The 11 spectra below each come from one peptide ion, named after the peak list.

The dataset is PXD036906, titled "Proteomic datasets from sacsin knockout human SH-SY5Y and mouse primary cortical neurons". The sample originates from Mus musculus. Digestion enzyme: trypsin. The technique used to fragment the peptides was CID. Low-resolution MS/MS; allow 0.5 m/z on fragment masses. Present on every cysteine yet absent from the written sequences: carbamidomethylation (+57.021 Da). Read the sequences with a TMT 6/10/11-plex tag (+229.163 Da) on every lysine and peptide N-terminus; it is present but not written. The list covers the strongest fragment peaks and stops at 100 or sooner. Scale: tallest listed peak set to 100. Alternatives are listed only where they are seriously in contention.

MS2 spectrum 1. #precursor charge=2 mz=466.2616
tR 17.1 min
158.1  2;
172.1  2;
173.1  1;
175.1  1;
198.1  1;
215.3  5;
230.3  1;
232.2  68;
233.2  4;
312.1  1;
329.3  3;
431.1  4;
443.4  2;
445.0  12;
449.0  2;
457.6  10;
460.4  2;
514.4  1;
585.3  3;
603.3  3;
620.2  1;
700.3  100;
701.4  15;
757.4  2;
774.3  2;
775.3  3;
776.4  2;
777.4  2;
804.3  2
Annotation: 158.1: y1-NH3 | 215.3: y2-NH3 | 232.2: y2 | 329.3: b1 | 443.4: b2 | 457.6: parent-H2O++ | 603.3: y6 | 700.3: b5 | 701.4: b5 M+1 | 757.4: b6
Likeliest peptide: VNAADGR 0.98
Formula: C35[13C]4H67N12[15N]O13 | Error: +0.1 ppm | Organism: Mus musculus

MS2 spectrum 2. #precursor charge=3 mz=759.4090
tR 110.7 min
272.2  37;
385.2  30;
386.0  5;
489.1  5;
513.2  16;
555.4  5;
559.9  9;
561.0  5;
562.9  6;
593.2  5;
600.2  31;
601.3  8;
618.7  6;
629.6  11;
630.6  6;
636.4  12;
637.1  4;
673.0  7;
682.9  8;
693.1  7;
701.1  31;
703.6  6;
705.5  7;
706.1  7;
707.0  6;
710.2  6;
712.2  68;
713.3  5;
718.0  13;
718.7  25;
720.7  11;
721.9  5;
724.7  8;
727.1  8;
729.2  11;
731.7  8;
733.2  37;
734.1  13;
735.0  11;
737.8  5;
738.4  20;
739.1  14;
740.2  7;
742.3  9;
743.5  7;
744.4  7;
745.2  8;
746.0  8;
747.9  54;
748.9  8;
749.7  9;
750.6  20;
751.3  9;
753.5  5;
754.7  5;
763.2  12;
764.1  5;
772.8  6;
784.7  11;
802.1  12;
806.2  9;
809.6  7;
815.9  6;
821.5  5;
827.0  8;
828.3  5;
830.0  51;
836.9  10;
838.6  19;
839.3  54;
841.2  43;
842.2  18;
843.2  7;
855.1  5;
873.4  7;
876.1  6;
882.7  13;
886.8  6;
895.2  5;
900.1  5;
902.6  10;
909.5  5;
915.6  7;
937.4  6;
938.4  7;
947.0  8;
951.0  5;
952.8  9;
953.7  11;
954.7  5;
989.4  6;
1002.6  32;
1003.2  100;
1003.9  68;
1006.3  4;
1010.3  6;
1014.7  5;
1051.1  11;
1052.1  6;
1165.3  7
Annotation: 272.2: y2 | 385.2: y3 | 386.0: y3 M+1 | 513.2: y4 | 600.2: y5 | 601.3: y5 M+1 | 636.4: b10++ | 701.1: b11++ | 718.7: y12++ | 745.2: y6-H2O | 763.2: y6 | 764.1: y6 M+1 | 830.0: b13-H2O++ | 839.3: b13++ | 841.2: b6 | 842.2: b6 M+1 | 882.7: b14++ | 938.4: b7 | 1003.2: b16++
Likeliest peptide: LPNSSLPEGFELYSQLPR 0.90
Formula: C101[13C]4H163N24[15N]O31 | Error: +0.0 ppm | Organism: Mus musculus

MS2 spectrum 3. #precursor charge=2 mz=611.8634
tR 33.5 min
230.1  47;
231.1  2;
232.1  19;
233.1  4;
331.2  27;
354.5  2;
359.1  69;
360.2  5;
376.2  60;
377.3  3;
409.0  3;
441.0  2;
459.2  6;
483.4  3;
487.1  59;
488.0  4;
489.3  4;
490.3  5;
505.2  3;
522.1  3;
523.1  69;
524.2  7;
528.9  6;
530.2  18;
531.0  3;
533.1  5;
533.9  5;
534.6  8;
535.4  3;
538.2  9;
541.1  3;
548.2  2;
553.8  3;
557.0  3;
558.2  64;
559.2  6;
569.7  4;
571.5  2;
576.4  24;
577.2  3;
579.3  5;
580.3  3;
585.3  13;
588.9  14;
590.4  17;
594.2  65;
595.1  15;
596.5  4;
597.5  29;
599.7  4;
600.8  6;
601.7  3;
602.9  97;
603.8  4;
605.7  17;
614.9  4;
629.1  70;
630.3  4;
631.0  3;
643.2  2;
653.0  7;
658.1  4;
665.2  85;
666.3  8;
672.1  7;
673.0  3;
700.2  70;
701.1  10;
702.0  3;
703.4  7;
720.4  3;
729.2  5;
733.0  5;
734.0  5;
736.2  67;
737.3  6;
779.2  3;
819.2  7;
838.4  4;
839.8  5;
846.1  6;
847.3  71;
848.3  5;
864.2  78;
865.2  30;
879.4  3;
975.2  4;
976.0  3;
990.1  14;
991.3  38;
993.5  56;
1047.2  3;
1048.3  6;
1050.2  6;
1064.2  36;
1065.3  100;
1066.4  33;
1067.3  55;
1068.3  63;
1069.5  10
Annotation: 359.1: b1 | 360.2: b1 M+1 | 376.2: y1 | 377.3: y1 M+1 | 459.2: a2 | 487.1: b2 | 488.0: b2 M+1 | 523.1: y2 | 524.2: y2 M+1 | 530.2: a3 | 541.1: b3-NH3 | 558.2: b3 | 559.2: b3 M+1 | 594.2: y3 | 595.1: y3 M+1 | 602.9: parent-H2O++ | 629.1: b4 | 630.3: b4 M+1 | 665.2: y4 | 666.3: y4 M+1 | 700.2: b5 | 701.1: b5 M+1 | 736.2: y5 | 737.3: y5 M+1 | 847.3: b6 | 848.3: b6 M+1 | 864.2: y6 | 865.2: y6 M+1
Likeliest peptide: EQAAAFK 0.99
Formula: C50[13C]8H93N11[15N]2O15 | Error: -0.1 ppm | Organism: Mus musculus

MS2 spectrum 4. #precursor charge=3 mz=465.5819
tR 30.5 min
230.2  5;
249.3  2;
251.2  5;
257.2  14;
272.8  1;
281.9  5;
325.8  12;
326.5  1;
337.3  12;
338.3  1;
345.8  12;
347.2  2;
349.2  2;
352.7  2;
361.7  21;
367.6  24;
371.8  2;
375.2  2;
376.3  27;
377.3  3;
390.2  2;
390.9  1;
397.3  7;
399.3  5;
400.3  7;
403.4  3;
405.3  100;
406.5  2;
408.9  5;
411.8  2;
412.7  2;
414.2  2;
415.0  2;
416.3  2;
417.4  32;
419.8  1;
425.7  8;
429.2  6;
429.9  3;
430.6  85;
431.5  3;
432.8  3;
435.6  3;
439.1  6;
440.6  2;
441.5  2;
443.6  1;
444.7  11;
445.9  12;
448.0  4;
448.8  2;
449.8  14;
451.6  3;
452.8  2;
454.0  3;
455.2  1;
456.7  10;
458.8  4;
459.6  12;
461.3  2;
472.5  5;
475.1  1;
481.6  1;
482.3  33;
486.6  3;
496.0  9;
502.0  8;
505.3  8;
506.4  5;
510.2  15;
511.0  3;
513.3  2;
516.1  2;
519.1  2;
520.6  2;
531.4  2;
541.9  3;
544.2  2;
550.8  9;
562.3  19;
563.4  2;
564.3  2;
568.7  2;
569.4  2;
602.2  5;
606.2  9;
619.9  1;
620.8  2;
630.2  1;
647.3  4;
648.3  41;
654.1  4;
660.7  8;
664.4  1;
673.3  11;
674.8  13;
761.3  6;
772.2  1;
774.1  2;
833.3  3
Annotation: 337.3: b5++ | 361.7: y4++ | 376.3: y1 | 377.3: y1 M+1 | 397.3: y5++ | 417.4: b6++ | 432.8: y6++ | 445.9: b7++ | 505.3: y2 | 513.3: b3-H2O | 562.3: y3 | 563.4: y3 M+1 | 602.2: b4 | 673.3: b5 | 833.3: b6
Likeliest peptide: ETAAACGEK 0.90
Formula: C52[13C]8H101N13[15N]2O20S | Error: -2.7 ppm | Organism: Mus musculus

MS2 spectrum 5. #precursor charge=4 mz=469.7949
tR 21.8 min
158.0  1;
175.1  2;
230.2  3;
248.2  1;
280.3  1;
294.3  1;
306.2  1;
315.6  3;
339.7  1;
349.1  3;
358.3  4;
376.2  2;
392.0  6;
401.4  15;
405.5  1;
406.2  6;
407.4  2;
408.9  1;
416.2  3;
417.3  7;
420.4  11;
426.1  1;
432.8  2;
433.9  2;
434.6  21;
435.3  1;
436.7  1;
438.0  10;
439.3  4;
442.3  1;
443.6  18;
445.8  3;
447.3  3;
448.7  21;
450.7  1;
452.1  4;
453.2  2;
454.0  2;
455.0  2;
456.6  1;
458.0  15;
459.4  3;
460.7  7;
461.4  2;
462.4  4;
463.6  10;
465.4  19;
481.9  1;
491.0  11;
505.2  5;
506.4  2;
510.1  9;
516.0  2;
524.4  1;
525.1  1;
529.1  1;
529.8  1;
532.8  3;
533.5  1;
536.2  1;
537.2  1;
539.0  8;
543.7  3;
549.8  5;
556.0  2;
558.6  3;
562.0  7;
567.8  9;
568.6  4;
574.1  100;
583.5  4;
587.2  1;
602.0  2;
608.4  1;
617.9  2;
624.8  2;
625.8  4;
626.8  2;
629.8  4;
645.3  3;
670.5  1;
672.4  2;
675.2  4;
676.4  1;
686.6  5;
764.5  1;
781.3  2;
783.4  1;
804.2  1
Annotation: 349.1: y3 | 406.2: y4 | 420.4: b5+++ | 465.4: parent-H2O++++ | 491.0: b7+++ | 505.2: y5 | 510.1: b8+++ | 629.8: b5++ | 645.3: y10++ | 675.2: y7 | 676.4: y7 M+1 | 686.6: b6++
Likeliest peptide: KKQEGIVGSSR 0.99
Formula: C73[13C]12H149N20[15N]3O23 | Error: -0.3 ppm | Organism: Mus musculus

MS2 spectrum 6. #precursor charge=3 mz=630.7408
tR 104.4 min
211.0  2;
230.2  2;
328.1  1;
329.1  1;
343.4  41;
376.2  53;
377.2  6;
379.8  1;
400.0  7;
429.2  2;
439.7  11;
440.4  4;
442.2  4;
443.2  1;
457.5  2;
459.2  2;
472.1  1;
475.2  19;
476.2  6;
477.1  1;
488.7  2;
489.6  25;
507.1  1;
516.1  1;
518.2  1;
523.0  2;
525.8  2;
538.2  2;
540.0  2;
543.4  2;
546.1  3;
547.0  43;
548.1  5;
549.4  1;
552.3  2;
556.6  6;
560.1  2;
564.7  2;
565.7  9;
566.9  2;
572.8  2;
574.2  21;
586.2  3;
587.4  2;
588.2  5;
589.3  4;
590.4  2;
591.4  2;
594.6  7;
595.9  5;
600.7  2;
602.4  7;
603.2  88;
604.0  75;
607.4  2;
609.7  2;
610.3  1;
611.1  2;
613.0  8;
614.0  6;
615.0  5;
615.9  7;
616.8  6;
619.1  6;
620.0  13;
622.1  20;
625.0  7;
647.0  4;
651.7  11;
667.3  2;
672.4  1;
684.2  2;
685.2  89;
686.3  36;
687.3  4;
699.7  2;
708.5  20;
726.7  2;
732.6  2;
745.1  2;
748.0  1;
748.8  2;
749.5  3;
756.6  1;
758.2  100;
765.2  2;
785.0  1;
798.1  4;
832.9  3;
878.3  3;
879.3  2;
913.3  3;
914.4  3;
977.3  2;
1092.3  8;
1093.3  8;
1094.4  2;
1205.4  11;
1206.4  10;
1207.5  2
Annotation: 343.4: y4++ | 376.2: y1 | 377.2: y1 M+1 | 439.7: b6++ | 442.2: b2 | 443.2: b2 M+1 | 475.2: y2 | 476.2: y2 M+1 | 489.6: b7++ | 547.0: b8++ | 588.2: y3 | 603.2: b9++ | 651.7: b10++ | 685.2: y4 | 686.3: y4 M+1 | 708.5: b11++ | 758.2: b12++ | 765.2: b5 | 878.3: b6 | 879.3: b6 M+1 | 913.3: y6 | 977.3: b7 | 1092.3: b8 | 1205.4: b9 | 1206.4: b9 M+1
Likeliest peptide: VLPPELVDLPLVK 0.99
Formula: C85[13C]8H158N16[15N]2O22 | Error: -0.1 ppm | Organism: Mus musculus

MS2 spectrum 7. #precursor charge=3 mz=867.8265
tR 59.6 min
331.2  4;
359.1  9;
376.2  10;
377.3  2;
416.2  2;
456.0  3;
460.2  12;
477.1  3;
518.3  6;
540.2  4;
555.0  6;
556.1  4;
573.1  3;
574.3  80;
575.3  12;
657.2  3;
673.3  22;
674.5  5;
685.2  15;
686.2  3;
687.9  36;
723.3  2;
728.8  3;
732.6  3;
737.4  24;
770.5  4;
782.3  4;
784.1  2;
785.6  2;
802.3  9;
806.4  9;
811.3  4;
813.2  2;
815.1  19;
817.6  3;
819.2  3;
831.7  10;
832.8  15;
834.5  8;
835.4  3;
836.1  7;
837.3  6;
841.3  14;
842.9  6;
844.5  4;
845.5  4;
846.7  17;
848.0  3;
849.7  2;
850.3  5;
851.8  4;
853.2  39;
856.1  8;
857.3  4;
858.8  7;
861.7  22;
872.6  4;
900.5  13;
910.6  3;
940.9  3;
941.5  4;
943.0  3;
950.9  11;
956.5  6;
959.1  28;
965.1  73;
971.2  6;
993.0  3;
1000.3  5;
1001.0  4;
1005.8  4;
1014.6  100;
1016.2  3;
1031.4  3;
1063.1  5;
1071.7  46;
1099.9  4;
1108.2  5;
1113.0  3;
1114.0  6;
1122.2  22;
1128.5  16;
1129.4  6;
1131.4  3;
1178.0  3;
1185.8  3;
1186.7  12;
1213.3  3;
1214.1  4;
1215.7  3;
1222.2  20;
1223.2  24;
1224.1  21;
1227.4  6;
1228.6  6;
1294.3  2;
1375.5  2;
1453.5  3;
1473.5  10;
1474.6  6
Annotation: 331.2: a1 | 359.1: b1 | 376.2: y1 | 377.3: y1 M+1 | 460.2: b2 | 477.1: y2 | 574.3: y3 | 575.3: y3 M+1 | 673.3: y4 | 685.2: b4 | 686.2: b4 M+1 | 687.9: b10++ | 737.4: b11++ | 782.3: b5 | 802.3: y5 | 853.2: y13-H2O++ | 900.5: b14++ | 910.6: y14++ | 959.1: y15++ | 965.1: b15++ | 1014.6: b16++ | 1031.4: y7 | 1071.7: y17++ | 1122.2: y18++ | 1128.5: y8 | 1129.4: y8 M+1
Likeliest peptide: ETPQPPRLPEVPTQEVPTK 0.99
Formula: C111[13C]8H195N27[15N]2O35 | Error: -0.1 ppm | Organism: Mus musculus

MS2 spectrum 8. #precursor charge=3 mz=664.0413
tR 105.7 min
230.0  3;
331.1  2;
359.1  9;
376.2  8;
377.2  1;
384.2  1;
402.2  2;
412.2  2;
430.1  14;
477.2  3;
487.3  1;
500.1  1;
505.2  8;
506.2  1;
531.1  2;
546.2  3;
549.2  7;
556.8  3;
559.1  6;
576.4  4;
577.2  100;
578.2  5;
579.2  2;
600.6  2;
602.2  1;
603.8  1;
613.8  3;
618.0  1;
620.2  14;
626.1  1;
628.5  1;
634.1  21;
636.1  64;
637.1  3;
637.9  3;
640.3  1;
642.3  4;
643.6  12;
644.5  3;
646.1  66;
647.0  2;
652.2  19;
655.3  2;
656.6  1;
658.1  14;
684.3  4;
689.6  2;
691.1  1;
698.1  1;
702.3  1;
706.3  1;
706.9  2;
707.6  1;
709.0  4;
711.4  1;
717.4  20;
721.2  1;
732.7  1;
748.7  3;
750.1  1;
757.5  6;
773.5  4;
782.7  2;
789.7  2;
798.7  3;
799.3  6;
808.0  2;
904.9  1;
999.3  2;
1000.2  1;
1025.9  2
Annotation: 359.1: y1-NH3 | 376.2: y1 | 377.2: y1 M+1 | 477.2: y2 | 556.8: b8++ | 613.8: b9++ | 642.3: b10++ | 658.1: parent-H2O+++ | 706.9: b11++ | 808.0: b13++
Likeliest peptide: IGDEILEINGETTK 0.90
Formula: C81[13C]8H150N18[15N]2O30 | Error: -0.8 ppm | Organism: Mus musculus

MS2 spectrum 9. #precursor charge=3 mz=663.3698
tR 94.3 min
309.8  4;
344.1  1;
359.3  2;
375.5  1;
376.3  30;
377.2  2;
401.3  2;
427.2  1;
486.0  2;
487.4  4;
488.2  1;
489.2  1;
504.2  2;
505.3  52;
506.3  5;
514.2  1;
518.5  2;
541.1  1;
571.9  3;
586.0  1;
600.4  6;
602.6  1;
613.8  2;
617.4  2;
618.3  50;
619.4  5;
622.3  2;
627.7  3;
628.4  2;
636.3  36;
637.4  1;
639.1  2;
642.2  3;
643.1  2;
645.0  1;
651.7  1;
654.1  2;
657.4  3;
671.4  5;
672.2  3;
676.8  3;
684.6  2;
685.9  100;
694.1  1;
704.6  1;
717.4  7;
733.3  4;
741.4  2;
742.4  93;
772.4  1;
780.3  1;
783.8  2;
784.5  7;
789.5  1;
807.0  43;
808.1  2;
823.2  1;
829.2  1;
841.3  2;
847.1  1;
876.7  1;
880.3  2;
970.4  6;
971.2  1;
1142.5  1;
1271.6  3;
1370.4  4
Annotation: 309.8: y3++ | 376.3: y1 | 377.2: y1 M+1 | 487.4: y2-H2O | 505.3: y2 | 506.3: y2 M+1 | 571.9: b9++ | 600.4: y3-H2O | 618.3: y3 | 619.4: y3 M+1 | 636.3: b10++ | 657.4: parent-H2O+++ | 671.4: b4 | 672.2: b4 M+1 | 676.8: b11-H2O++ | 685.9: b11++ | 717.4: y4 | 733.3: b12-H2O++ | 742.4: b12++ | 784.5: b5 | 807.0: b13++ | 970.4: b7 | 971.2: b7 M+1 | 1271.6: b10
Likeliest peptide: IAEQLGEGDEVIEK 0.99
Formula: C81[13C]8H148N18[15N]2O30 | Error: -0.2 ppm | Organism: Mus musculus

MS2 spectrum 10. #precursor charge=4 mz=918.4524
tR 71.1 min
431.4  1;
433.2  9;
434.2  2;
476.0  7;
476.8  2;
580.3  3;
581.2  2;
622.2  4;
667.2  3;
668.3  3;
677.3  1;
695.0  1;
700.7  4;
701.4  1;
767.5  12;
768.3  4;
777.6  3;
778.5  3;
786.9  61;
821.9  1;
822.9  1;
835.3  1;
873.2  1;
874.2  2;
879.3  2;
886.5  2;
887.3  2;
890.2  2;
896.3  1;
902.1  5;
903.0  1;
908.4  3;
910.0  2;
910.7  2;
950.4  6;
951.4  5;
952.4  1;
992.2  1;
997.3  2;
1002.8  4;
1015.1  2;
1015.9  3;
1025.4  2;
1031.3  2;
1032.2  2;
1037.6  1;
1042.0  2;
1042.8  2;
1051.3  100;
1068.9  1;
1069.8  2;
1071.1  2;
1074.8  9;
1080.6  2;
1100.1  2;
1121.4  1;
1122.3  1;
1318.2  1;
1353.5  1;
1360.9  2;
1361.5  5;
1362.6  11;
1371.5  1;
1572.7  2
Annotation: 433.2: y2 | 434.2: y2 M+1 | 476.0: y7++ | 580.3: y3 | 667.2: y4 | 767.5: b14++ | 886.5: y16++ | 902.1: b17++
Likeliest peptide: SSTEARPGTSTAGTPDGPEAPPGPDASPDASFGK 0.90
Formula: C150[13C]8H246N40[15N]2O58 | Error: +0.1 ppm | Organism: Mus musculus

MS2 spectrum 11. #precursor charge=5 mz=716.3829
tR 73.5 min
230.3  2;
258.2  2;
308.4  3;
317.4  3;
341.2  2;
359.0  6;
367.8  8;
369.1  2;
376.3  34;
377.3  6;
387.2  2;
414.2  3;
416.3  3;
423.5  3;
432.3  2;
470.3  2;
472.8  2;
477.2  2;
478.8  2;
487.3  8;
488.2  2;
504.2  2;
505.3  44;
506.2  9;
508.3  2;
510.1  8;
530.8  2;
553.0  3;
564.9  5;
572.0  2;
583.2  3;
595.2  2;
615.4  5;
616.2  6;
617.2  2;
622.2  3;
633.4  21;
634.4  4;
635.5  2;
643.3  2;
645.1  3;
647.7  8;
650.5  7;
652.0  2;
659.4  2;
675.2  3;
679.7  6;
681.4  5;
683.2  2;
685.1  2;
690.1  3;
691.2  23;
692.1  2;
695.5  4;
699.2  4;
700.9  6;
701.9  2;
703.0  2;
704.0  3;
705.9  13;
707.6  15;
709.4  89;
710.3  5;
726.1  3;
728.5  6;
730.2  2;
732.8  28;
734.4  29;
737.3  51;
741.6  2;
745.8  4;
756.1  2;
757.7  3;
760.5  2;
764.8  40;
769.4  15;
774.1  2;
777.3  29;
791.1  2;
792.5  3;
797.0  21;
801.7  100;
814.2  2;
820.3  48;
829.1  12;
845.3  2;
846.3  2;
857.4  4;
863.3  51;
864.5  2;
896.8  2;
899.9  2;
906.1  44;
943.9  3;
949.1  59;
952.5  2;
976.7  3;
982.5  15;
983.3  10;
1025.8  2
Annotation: 376.3: y1 | 377.3: y1 M+1 | 487.3: y2-H2O | 505.3: y2 | 506.2: y2 M+1 | 633.4: y3 | 634.4: y3 M+1 | 691.2: b13+++ | 705.9: b9-H2O++ | 734.4: y4 | 764.8: b10++ | 777.3: b15+++ | 829.1: b11++ | 863.3: y5 or b17+++ | 906.1: b18+++ | 982.5: b20+++
Likeliest peptide: KEDIAINGEVEGKEEEEQETQEK 0.99
Formula: C141[13C]16H257N33[15N]4O56 | Error: -1.0 ppm | Organism: Mus musculus